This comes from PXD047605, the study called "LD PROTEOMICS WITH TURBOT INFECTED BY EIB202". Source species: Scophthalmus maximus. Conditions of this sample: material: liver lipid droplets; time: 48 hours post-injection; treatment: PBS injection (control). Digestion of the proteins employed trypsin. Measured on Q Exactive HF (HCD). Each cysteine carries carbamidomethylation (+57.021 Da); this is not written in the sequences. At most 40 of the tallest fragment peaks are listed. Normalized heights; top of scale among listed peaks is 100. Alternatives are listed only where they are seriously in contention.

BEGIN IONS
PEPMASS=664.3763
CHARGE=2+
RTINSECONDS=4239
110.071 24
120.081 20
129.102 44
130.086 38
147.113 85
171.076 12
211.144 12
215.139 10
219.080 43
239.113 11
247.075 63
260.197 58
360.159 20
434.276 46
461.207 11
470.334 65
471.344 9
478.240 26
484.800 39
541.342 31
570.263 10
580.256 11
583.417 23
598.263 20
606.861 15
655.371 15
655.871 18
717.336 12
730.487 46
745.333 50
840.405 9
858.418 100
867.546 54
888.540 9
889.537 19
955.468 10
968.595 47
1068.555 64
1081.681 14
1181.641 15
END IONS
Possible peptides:
#1 DMLTHFLPIIK (near certain, 99%)
PTMs: none
Formula: C63H102N14O15S
Calculated monoisotopic mass: 1326.7370 Da
Mass error: +0.8 ppm
Precursor neutral mass: 1326.738 Da
Residues whose order the peaks leave open: none
Marked peaks: 110.071 immonium H; 120.081 immonium F; 129.102 y(1)-H2O; 130.086 y(1)-NH3; 147.113 y(1); 211.144 LP internal; 215.139 LT internal; 219.080 a(2); 239.113 TH internal; 247.075 b(2); 260.197 y(2); 360.159 b(3); 434.276 y(7)^2; 461.207 b(4); 470.334 y(4); 478.240 b(8)^2; 484.800 y(8)^2; 541.342 y(9)^2; 580.256 b(5)-H2O; 583.417 y(5); 598.263 b(5); 606.861 y(10)^2; 655.371 p-H2O^2; 655.871 p-H2O^2 isotope; 717.336 a(6); 730.487 y(6); 745.333 b(6); 840.405 b(7)-H2O; 858.418 b(7); 867.546 y(7); 955.468 b(8); 968.595 y(8); 1068.555 b(9); 1081.681 y(9); 1181.641 b(10)